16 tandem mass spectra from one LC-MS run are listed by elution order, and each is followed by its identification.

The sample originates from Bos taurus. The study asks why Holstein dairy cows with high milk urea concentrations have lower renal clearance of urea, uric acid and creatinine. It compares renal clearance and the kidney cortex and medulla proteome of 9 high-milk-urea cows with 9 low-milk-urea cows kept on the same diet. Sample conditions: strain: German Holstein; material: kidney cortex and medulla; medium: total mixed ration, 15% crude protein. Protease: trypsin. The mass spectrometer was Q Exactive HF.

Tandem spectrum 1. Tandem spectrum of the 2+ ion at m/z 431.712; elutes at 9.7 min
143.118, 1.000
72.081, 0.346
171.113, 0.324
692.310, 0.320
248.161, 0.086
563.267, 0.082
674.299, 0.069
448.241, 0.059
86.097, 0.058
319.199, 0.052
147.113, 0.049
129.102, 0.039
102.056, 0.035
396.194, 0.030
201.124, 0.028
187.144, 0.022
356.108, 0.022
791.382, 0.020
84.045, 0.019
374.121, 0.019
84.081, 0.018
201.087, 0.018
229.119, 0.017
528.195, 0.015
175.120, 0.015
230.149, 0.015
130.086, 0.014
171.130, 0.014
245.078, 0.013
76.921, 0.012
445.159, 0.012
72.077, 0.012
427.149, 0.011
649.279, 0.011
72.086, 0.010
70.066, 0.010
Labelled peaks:
ion	m/z
y1	147.113
y2	248.161
y3	319.199
y4	448.241
y5	563.267
y6	692.310
y7	791.382
y7(2+)	396.194
b2	171.113
y1-H2O	129.102
y1-NH3	130.086
y2-H2O	230.149
y6-H2O	674.299
a2	143.118
EA internal	201.087
VE-CO internal	201.124
VE internal	229.119
ED internal	245.078
EDE-H2O internal	356.108
EDE internal	374.121
EDEA internal	445.159
immonium V	72.081
immonium E-H2O	84.045
immonium K-NH3	84.081
immonium E	102.056
Likeliest peptide: AVEDEATK (confidence 99%)
Mods: none; Calculated monoisotopic mass: 861.4080 Da; Intensity explained: 93%; Bond coverage: 7 of 7

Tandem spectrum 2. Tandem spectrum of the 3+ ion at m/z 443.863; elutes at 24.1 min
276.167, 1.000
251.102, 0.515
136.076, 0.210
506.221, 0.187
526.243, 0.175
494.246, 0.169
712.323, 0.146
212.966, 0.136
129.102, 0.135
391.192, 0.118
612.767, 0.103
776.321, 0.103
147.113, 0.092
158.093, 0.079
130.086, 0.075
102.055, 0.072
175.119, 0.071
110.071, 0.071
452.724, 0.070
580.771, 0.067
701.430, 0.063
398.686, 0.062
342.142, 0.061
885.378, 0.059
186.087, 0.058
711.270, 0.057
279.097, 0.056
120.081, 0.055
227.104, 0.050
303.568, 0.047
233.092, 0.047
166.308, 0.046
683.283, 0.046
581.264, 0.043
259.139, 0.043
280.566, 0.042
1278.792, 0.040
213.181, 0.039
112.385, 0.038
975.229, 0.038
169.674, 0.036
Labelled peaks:
ion	m/z
y1	175.119
y2	276.167
y3	391.192
y4	506.221
y7(2+)	452.724
y8(2+)	526.243
b2	279.097
b5	711.270
y1-NH3	158.093
y2-NH3	259.139
y8-CH4SO(2+)	494.246
a2	251.102
a5	683.283
immonium E	102.055
immonium Y	136.076
Likeliest peptide: DYM(ox)RELDDTR (confidence 99%)
Mods: oxidation on M3; Calculated monoisotopic mass: 1328.5667 Da; Intensity explained: 62%; Bond coverage: 7 of 9

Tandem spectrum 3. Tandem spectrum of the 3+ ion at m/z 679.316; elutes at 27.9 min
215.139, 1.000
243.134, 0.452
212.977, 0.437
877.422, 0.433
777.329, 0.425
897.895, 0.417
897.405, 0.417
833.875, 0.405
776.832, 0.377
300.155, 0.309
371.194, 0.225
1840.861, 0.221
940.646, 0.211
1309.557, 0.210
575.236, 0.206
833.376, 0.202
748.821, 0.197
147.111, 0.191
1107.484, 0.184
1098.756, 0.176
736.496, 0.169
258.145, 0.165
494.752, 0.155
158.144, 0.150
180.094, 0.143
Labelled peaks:
ion	m/z
y1	147.111
y8	877.422
y10	1107.484
y12	1309.557
y15(2+)	776.832
y16(2+)	833.376
y18(2+)	897.405
b2	243.134
b3	300.155
b4	371.194
y2-H2O	258.145
a2	215.139
y15(2+) 13C	777.329
Likeliest peptide: LEGALGADTTDDGEEKSAEK (confidence 90%)
Mods: none; Calculated monoisotopic mass: 2034.9229 Da; Intensity explained: 61%; Bond coverage: 8 of 19

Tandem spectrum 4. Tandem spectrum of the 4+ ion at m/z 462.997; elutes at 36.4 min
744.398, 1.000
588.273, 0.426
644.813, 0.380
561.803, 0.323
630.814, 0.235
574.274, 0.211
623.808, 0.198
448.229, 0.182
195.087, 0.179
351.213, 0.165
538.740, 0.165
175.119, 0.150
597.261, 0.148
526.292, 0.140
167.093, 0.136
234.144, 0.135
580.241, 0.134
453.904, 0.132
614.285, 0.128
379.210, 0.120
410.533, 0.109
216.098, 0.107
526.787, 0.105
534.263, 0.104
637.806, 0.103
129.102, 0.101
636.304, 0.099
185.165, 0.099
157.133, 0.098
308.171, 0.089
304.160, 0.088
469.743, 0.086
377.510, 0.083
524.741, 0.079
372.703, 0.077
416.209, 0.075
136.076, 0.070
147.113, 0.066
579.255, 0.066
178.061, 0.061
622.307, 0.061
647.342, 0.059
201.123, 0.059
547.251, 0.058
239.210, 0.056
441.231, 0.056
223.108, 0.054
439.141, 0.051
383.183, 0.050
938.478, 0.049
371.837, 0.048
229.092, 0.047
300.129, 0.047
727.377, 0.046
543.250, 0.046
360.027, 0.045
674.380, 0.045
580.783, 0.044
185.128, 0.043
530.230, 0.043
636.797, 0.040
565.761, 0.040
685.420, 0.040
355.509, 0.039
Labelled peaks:
ion	m/z
y1	175.119
y6	534.263
y7	647.342
y8	744.398
y8(2+)	372.703
y9(2+)	441.231
y10	938.478
y10(2+)	469.743
y12(2+)	561.803
b2	216.098
b6	543.250
b7	614.285
b8	727.377
y5-H2O(2+)	223.108
b7-NH3	597.261
NGG internal	229.092
NGGA internal	300.129
LGH internal	308.171
ALGH internal	379.210
Likeliest peptide: TNVNGGAIALGHPLAGSGSR (confidence 99%)
Mods: none; Calculated monoisotopic mass: 1847.9602 Da; Intensity explained: 36%; Bond coverage: 10 of 19

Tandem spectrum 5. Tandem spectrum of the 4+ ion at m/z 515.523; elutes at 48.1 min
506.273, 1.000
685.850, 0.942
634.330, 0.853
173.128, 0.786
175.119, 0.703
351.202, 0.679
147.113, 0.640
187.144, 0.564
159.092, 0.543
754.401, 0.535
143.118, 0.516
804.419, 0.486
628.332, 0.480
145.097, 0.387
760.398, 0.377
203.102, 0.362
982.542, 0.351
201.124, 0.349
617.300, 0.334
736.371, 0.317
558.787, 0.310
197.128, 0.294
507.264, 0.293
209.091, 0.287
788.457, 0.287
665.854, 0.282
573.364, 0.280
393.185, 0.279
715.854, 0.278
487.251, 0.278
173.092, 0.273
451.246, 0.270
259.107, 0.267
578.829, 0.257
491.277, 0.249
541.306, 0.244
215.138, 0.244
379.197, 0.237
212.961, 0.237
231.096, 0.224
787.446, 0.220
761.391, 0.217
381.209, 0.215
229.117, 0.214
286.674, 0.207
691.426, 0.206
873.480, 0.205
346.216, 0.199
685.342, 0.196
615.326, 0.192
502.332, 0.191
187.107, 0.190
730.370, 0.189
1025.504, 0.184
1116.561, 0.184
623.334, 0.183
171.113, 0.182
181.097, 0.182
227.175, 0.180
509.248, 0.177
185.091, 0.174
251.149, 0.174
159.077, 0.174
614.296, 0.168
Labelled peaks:
ion	m/z
y1	147.113
y3	381.209
y5	623.334
y6	760.398
y7	873.480
y9	1116.561
y9(2+)	558.787
y10(2+)	615.326
y11(2+)	665.854
y12(2+)	730.370
b2	231.096
b4	487.251
y2-NH3	201.124
a2	203.102
Likeliest peptide: TEKQLETIDQLHLEYAK (confidence 99%)
Mods: none; Calculated monoisotopic mass: 2058.0633 Da; Intensity explained: 19%; Bond coverage: 11 of 16

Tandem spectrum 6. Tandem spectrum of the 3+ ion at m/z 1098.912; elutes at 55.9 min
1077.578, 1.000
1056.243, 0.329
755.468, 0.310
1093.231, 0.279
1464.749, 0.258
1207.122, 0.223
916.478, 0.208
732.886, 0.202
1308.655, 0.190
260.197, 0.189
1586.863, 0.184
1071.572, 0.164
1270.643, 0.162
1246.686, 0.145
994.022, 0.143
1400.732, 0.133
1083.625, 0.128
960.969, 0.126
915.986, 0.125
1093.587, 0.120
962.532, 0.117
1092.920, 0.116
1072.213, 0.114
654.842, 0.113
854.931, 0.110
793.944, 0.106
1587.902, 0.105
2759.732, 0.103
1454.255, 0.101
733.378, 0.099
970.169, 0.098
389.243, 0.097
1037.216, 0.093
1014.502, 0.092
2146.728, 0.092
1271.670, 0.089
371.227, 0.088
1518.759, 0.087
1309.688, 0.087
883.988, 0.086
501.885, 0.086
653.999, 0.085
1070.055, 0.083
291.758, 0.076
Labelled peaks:
ion	m/z
y2	260.197
y3	389.243
y7	755.468
y10	1083.625
y11	1246.686
y14	1586.863
y14(2+)	793.944
y16(2+)	915.986
y18(2+)	994.022
b12	1308.655
b12(2+)	654.842
b14	1464.749
b14(2+)	732.886
b16(2+)	854.931
b18(2+)	960.969
b23(2+)	1270.643
y3-H2O	371.227
y16-CH4SO(2+)	883.988
precursor-CH4SO(3+)	1077.578
precursor-H2O(3+)	1092.920
precursor-NH3(3+)	1093.231
Likeliest peptide: SVVLM(ox)SHLGRPDGVPM(ox)PDKYSLQPVAVELK (confidence 90%)
Mods: oxidation on M5 and oxidation on M16; Calculated monoisotopic mass: 3293.7152 Da; Intensity explained: 60%; Bond coverage: 9 of 29

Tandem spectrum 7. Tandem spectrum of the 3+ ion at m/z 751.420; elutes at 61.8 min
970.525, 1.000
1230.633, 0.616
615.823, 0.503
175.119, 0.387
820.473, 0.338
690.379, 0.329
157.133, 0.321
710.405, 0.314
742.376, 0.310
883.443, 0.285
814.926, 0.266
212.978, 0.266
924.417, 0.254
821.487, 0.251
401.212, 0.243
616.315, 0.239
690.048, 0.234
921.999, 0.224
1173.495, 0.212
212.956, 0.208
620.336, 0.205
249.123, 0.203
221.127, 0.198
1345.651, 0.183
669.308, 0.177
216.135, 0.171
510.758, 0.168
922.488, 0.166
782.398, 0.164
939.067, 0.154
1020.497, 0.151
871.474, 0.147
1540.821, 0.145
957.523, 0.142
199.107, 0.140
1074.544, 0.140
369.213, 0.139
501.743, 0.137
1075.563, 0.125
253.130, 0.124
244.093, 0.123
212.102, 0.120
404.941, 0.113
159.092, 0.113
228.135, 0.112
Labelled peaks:
ion	m/z
y1	175.119
y3	401.212
y5	669.308
y6	782.398
y7	883.443
y8	1020.497
y8(2+)	510.758
y10	1230.633
y10(2+)	615.823
y11	1345.651
y14(2+)	814.926
y15(2+)	871.474
y16(2+)	921.999
y17(2+)	970.525
y18(3+)	690.048
y8-H2O(2+)	501.743
a2	157.133
PT internal	199.107
PTLG internal	369.213
y18(3+) 13C	690.379
Likeliest peptide: AIKPTLGLIDPLHTLHMPER (confidence 90%)
Mods: none; Calculated monoisotopic mass: 2251.2511 Da; Intensity explained: 55%; Bond coverage: 13 of 19

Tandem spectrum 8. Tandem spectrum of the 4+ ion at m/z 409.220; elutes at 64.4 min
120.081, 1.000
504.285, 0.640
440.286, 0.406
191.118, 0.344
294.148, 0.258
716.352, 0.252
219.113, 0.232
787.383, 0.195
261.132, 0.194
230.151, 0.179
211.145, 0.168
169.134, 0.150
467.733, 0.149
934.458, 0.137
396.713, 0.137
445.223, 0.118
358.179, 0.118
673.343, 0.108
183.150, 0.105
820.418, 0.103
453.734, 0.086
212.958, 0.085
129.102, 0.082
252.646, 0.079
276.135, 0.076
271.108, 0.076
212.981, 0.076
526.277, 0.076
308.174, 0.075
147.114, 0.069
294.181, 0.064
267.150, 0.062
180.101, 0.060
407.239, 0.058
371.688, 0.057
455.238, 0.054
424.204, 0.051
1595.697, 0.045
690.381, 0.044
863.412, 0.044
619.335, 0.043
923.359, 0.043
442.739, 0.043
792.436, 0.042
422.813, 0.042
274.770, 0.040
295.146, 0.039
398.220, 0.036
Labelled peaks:
ion	m/z
y1	147.114
y2	294.148
y4	504.285
y4(2+)	252.646
b2	219.113
b3	276.135
b5	526.277
b6	673.343
b7	820.418
b8	934.458
b8(2+)	467.733
y1-H2O	129.102
y2-CH4SO	230.151
y4-CH4SO	440.286
a2	191.118
PL-CO internal	183.150
PL internal	211.145
FF-CO internal	267.150
PVP internal	294.181
FF internal	295.146
GLH internal	308.174
PLM(ox) internal	358.179
LHF internal	398.220
GLHF internal	455.238
immonium F	120.081
Likeliest peptide: FAGLHFFNPVPLM(ox)K (confidence 99%)
Mods: oxidation on M13; Calculated monoisotopic mass: 1632.8487 Da; Intensity explained: 70%; Bond coverage: 9 of 13

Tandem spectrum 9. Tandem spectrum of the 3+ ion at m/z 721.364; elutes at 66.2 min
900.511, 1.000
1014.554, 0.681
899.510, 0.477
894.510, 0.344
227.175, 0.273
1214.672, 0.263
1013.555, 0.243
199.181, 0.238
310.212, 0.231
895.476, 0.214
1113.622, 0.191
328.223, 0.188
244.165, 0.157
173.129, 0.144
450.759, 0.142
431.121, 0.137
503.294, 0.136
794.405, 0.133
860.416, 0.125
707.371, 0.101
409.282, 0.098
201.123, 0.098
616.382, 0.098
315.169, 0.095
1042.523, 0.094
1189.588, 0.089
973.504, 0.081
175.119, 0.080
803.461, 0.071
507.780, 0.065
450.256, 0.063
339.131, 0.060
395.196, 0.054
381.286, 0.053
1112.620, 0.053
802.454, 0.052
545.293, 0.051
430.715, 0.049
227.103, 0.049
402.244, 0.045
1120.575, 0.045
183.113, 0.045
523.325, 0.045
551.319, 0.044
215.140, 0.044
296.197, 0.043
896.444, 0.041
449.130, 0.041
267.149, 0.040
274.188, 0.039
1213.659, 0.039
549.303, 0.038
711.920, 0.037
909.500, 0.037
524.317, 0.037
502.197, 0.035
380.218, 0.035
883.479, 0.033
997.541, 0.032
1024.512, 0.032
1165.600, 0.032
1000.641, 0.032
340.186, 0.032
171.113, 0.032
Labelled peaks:
ion	m/z
y2	244.165
y5	549.303
y7	707.371
y8	794.405
y10	1042.523
y11	1189.588
b5	545.293
b7(2+)	395.196
b8	860.416
b8(2+)	430.715
b9	973.504
b10	1120.575
y10-H2O	1024.512
b9-CH4SO	909.500
Likeliest peptide: SKTLDPM(ox)AIFFTSGTTGFPK (confidence 90%)
Mods: oxidation on M7; Calculated monoisotopic mass: 2161.0765 Da; Intensity explained: 14%; Bond coverage: 9 of 19
Likely also present: LLTVNPWLTQVR (2+, m/z 720.42): y1 175.119, b2 227.175, y2 274.188, b3 328.223, y3 402.244, y4 503.294, y5 616.382, y6 802.454, y7 899.510, y8 1013.555, y9 1112.620

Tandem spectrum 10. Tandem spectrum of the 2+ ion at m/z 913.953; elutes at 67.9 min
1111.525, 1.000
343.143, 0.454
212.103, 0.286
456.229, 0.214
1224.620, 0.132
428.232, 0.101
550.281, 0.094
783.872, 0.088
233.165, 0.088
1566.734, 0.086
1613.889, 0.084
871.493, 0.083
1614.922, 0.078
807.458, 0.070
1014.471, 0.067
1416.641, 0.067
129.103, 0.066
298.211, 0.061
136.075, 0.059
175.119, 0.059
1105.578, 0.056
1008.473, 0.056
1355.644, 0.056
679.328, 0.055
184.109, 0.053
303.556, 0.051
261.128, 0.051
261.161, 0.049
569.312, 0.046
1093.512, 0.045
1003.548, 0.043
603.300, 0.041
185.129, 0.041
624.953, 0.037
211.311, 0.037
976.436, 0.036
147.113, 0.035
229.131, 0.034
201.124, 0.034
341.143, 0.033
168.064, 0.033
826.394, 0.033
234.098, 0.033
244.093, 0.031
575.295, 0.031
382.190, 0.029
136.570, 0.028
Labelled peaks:
ion	m/z
y1	147.113
y5	550.281
y6	679.328
y7	826.394
y9	1014.471
y10	1111.525
y11	1224.620
y12	1355.644
y14	1566.734
y14(2+)	783.872
b2	261.161
b5	603.300
y1-H2O	129.103
y10-H2O	1093.512
a2	233.165
PN-CO internal	184.109
PN internal	212.103
PNM internal	343.143
PNML internal	456.229
Likeliest peptide: LFPNMLPSTFETQSSK (confidence 99%)
Mods: none; Calculated monoisotopic mass: 1825.8920 Da; Intensity explained: 68%; Bond coverage: 9 of 15

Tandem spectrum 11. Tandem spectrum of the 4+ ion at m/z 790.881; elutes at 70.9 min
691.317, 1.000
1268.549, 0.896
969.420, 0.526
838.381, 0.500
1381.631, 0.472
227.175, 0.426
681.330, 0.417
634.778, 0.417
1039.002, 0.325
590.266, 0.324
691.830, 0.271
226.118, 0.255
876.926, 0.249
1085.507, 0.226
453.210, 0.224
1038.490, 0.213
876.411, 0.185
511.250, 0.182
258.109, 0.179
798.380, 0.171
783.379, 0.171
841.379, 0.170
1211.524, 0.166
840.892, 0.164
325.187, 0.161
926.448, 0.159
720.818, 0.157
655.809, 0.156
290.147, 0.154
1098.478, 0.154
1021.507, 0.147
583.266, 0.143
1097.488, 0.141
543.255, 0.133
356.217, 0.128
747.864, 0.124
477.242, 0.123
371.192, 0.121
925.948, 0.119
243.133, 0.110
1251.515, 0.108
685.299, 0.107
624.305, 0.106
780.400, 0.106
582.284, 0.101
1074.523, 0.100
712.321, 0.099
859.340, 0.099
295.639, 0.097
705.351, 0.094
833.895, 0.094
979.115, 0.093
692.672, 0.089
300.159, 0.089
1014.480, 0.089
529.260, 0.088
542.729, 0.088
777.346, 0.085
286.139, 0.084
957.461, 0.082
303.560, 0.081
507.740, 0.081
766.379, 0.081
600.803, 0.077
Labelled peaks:
ion	m/z
y2	290.147
y3	453.210
y4	590.266
y4(2+)	295.639
y5	691.317
y6	838.381
y7	969.420
y8	1097.488
y9	1211.524
y10	1268.549
y10(2+)	634.778
y11	1381.631
y12(2+)	747.864
y13(2+)	783.379
y14(2+)	840.892
y15(2+)	876.411
y16(2+)	925.948
y18(2+)	1038.490
y18(3+)	692.672
b2	227.175
b3	356.217
b8	1014.480
b8(2+)	507.740
b9	1085.507
b9(2+)	543.255
b11(2+)	655.809
b12(2+)	705.351
b14(2+)	798.380
b15(2+)	833.895
y10-NH3	1251.515
b9-CH4SO	1021.507
b10-NH3(2+)	583.266
PQ internal	226.118
LE internal	243.133
ADA internal	258.109
VAD internal	286.139
PQV internal	325.187
ADAI internal	371.192
PQVAD internal	511.250
PQVADA internal	582.284
y16(2+) 13C	926.448
Likeliest peptide: LLEM(ox)NLM(ox)HAPQVADAILGNQMFTHYDR (confidence 99%)
Mods: oxidation on M4 and oxidation on M7; Calculated monoisotopic mass: 3159.4940 Da; Intensity explained: 74%; Bond coverage: 19 of 26
Likely also present: FSTEFELQQLEEFKENNM(ox)DVGFGSGTR (4+, m/z 789.61): y5 477.242, y6 624.305, y7 681.330, y8 780.400

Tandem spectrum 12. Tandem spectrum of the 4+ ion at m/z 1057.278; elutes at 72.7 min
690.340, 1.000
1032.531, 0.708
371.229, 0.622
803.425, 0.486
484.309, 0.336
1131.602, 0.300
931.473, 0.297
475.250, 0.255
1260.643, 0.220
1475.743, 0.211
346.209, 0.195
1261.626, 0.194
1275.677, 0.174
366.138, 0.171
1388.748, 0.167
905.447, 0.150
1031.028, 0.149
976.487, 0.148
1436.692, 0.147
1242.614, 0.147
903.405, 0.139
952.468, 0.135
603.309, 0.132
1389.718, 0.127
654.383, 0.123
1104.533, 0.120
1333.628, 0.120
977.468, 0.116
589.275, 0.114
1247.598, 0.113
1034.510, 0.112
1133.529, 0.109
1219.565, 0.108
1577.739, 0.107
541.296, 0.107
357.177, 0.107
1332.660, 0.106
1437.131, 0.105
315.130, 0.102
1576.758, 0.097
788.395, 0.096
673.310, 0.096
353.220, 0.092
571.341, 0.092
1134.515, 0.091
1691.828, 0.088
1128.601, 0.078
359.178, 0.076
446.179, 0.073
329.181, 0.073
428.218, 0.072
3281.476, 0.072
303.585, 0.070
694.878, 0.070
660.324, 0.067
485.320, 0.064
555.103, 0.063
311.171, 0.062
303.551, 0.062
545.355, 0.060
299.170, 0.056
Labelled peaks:
ion	m/z
y3	346.209
y4	475.250
y5	603.309
y6	690.340
y7	803.425
y8	931.473
y9	1032.531
y10	1131.602
y11	1260.643
y13	1475.743
b4	371.229
b5	484.309
b6	571.341
b11	1128.601
b12	1275.677
b13	1388.748
b13(2+)	694.878
b20(2+)	1031.028
y3-NH3	329.181
y6-NH3	673.310
b4-H2O	353.220
b7-H2O	654.383
AGAD internal	315.130
QEV internal	357.177
PGC(pam)FI internal	589.275
Likeliest peptide: SAVLISTKPGC(pam)FIAGADLNMLNSC(pam)TTSQEVTQISQEAQK (confidence 90%)
Mods: propionamide on C11 and propionamide on C24; Calculated monoisotopic mass: 4225.0705 Da; Intensity explained: 62%; Bond coverage: 17 of 38

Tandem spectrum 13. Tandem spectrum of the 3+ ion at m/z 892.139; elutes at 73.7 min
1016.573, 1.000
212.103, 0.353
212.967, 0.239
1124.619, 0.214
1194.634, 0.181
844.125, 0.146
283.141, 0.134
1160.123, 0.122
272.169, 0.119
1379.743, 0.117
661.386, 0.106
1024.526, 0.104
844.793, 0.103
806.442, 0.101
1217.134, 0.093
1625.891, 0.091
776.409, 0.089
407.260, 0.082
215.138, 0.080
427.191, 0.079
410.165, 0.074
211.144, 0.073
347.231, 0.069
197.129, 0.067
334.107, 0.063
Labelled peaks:
ion	m/z
y3	347.231
y7	661.386
y8	776.409
y10	1024.526
y12	1194.634
y14	1379.743
y16	1625.891
y20(2+)	1016.573
y22(2+)	1124.619
y23(2+)	1160.123
y24(2+)	1217.134
y25(3+)	844.125
b5	427.191
b5-NH3	410.165
IT-H2O internal	197.129
PL internal	211.144
PN internal	212.103
IT internal	215.138
PNA internal	283.141
PPLV internal	407.260
Likeliest peptide: GSPNASEPPLVFVGKGITFDSGGISIK (confidence 90%)
Mods: none; Calculated monoisotopic mass: 2673.4014 Da; Intensity explained: 84%; Bond coverage: 12 of 26

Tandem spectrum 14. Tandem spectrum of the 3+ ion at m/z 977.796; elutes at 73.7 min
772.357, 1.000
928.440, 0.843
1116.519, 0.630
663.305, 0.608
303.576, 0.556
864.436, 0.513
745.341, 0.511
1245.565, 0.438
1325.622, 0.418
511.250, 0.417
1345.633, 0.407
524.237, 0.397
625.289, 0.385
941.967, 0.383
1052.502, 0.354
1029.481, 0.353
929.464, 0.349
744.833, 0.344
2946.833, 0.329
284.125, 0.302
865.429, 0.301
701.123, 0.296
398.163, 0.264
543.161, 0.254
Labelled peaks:
ion	m/z
y4	524.237
y5	625.289
y6	772.357
y8	928.440
y9	1029.481
y10	1116.519
y11	1245.565
b3	284.125
b4	398.163
b5	511.250
b13	1325.622
b13(2+)	663.305
b14(2+)	744.833
b8-H2O	864.436
b8-NH3	865.429
b14(2+) 13C	745.341
Likeliest peptide: DPANIKWGDAGAEYVVESTGVFTTM(ox)EK (confidence 90%)
Mods: oxidation on M25; Calculated monoisotopic mass: 2930.3644 Da; Intensity explained: 73%; Bond coverage: 12 of 26

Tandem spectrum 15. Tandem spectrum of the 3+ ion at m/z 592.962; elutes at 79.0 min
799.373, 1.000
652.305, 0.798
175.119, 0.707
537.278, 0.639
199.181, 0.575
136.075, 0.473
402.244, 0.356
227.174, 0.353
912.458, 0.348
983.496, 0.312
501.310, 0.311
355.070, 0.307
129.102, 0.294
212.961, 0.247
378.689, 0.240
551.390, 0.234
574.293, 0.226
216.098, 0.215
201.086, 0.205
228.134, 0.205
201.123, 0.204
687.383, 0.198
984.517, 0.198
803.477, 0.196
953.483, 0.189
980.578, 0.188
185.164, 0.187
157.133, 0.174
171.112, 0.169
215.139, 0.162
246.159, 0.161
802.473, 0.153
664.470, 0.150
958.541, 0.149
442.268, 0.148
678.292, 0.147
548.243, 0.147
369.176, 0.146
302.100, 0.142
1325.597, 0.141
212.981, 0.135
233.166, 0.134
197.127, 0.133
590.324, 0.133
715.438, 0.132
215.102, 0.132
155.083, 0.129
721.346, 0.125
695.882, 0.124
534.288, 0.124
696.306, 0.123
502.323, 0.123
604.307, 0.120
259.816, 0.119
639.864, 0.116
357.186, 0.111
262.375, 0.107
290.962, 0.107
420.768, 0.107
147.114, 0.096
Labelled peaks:
ion	m/z
y1	175.119
y2	246.159
y4	537.278
y5	652.305
y6	799.373
y7	912.458
y8	983.496
b2	216.098
b5	548.243
y3-NH3	357.186
b6-NH3	678.292
immonium Y	136.075
Likeliest peptide: SQGQFFVALFDYQAR (confidence 99%)
Mods: none; Calculated monoisotopic mass: 1775.8631 Da; Intensity explained: 37%; Bond coverage: 9 of 14
Likely also present: KFDVNTSAVQVLIEHIGNLDR (4+, m/z 592.82): y5 574.293, b5 604.307, y6 687.383, y8 953.483

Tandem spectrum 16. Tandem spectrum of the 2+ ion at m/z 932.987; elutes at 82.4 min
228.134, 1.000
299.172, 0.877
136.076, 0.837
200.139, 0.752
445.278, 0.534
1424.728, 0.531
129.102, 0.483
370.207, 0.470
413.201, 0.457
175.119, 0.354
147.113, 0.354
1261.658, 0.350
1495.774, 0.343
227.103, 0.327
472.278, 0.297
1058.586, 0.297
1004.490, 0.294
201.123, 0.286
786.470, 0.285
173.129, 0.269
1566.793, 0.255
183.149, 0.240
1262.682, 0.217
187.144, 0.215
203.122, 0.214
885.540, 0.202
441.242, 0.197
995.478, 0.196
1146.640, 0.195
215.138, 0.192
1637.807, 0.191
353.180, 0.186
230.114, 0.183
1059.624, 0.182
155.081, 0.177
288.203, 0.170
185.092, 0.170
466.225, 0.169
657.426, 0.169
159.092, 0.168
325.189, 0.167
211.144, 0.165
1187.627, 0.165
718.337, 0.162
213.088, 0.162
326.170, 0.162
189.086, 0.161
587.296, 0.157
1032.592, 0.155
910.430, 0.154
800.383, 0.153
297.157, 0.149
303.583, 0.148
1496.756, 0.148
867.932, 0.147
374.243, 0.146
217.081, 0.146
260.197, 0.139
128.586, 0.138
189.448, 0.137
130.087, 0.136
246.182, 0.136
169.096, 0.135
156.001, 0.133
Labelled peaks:
ion	m/z
y1	147.113
y2	260.197
y3	374.243
y4	445.278
y6	657.426
y7	786.470
y8	885.540
y9	1032.592
y10	1146.640
y11	1261.658
y12	1424.728
y13	1495.774
y14	1566.793
b2	228.134
b3	299.172
b4	370.207
b5	441.242
y1-H2O	129.102
y1-NH3	130.087
b4-NH3	353.180
a2	200.139
immonium Y	136.076
Likeliest peptide: NLAAAYDNFVELVANLK (confidence 90%)
Mods: none; Calculated monoisotopic mass: 1863.9731 Da; Intensity explained: 51%; Bond coverage: 14 of 16